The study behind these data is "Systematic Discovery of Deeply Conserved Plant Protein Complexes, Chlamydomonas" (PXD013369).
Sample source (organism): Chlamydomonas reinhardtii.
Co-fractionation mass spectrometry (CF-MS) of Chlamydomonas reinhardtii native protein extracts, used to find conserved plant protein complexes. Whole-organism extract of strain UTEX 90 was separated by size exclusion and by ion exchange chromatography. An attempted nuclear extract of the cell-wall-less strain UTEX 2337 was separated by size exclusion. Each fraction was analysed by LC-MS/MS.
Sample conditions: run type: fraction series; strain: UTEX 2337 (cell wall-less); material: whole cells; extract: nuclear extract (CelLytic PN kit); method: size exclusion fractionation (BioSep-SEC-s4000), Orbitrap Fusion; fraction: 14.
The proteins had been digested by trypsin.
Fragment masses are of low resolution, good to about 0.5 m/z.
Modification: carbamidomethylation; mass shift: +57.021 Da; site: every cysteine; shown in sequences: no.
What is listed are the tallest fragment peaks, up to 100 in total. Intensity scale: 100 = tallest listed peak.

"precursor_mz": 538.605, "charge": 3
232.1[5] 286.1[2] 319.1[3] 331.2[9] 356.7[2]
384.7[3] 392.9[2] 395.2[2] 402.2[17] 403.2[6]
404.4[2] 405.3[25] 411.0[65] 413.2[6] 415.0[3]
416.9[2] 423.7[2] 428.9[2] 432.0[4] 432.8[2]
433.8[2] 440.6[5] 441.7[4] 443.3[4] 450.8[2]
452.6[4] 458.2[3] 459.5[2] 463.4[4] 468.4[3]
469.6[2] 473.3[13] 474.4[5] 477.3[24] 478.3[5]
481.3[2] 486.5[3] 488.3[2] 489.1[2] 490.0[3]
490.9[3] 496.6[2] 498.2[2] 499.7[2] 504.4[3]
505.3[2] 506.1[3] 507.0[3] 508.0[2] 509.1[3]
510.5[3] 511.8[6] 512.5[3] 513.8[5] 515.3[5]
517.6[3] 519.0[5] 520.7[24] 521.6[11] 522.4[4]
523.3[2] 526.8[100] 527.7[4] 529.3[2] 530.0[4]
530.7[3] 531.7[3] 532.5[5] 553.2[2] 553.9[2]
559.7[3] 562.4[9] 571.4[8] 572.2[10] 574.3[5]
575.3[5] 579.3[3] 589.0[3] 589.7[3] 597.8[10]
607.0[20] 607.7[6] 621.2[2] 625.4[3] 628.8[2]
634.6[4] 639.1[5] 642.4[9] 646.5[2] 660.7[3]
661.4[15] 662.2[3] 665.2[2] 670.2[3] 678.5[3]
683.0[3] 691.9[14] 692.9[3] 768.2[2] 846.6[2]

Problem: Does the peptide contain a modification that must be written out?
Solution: No reportable modification.

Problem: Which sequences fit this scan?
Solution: ERPAGQEGGASTAAVGR (0.99)

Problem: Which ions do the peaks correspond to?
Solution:
* 232.1 = y2
* 286.1 = b2
* 331.2 = y3
* 402.2 = y4
* 403.2 = y4 iso1
* 473.3 = y5
* 474.4 = y5 iso1
* 477.3 = b10++
* 520.7 = b11++
* 562.4 = b12-H2O++
* 574.3 = y6
* 597.8 = b13-H2O++
* 607.0 = b13++
* 642.4 = b14++
* 661.4 = y7
* 662.2 = y7 iso1
* 691.9 = b15++

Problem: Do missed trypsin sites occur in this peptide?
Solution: No, none.

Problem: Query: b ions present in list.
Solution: b2, b10, b11, b13, b14 and b15.

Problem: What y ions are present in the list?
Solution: y2, y3, y4, y5, y6 and y7.

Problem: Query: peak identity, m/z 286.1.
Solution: Ion: b2. m/z: 286.1. Corresponds to the first 2 residues (ER), charge 1+.